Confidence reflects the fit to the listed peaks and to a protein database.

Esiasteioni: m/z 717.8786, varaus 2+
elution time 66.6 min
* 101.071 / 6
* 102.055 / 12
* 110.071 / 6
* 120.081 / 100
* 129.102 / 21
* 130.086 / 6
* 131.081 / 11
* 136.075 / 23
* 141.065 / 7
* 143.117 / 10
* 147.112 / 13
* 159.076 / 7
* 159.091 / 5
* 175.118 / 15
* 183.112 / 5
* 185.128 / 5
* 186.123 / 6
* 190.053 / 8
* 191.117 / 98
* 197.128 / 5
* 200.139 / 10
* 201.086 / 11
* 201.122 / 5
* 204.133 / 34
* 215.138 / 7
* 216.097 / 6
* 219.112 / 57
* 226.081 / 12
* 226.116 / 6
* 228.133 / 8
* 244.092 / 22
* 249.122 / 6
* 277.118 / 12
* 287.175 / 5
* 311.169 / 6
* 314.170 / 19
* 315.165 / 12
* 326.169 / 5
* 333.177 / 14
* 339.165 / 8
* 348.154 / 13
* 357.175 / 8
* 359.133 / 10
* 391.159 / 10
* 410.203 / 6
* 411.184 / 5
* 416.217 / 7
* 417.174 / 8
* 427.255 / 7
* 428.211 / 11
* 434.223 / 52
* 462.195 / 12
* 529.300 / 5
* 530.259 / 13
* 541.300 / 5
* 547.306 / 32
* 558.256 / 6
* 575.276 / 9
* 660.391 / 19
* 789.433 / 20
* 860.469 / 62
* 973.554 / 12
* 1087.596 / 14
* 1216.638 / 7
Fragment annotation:
| m/z | ion |
|---|---|
| 147.112 | y1 |
| 204.133 | y2 |
| 333.177 | y3 |
| 434.223 | y4 |
| 547.306 | y5 |
| 660.391 | y6 |
| 789.433 | y7 |
| 860.469 | y8 |
| 973.554 | y9 |
| 1087.596 | y10 |
| 1216.638 | y11 |
| 219.112 | b2 |
| 348.154 | b3 |
| 462.195 | b4 |
| 575.276 | b5 |
| 129.102 | y1-H2O |
| 130.086 | y1-NH3 |
| 186.123 | y2-H2O |
| 315.165 | y3-H2O |
| 416.217 | y4-H2O |
| 529.300 | y5-H2O |
| 558.256 | b5-NH3 |
| 191.117 | a2 |
| 185.128 | IA internal |
| 197.128 | IT-H2O internal |
| 200.139 | NI-CO internal |
| 201.086 | AE internal |
| 215.138 | IT internal |
| 216.097 | EN-CO internal |
| 226.081 | EN-H2O internal |
| 228.133 | NI internal |
| 244.092 | EN internal |
| 249.122 | FE-CO internal |
| 277.118 | FE internal |
| 314.170 | IAE internal |
| 339.165 | ENI-H2O internal |
| 357.175 | ENI internal |
| 391.159 | FEN internal |
| 427.255 | IAEI internal |
| 428.211 | ENIA internal |
| 102.055 | immonium E |
| 120.081 | immonium F |
Assignment: AFENIAEIITEGK
Conf.: 0.99
Lower-ranked matches: none in contention
Modifications: none | Precursor error: +1.7 ppm | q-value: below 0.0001 | Species: Phaeodactylum tricornutum | Order not fixed by the main ion series: A1-F2

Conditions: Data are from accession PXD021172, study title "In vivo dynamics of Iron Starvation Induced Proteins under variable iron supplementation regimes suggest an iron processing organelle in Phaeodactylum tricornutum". Sampled organism(s): Phaeodactylum tricornutum. The proteins underwent trypsin digestion. Spectra were acquired on Q Exactive Plus.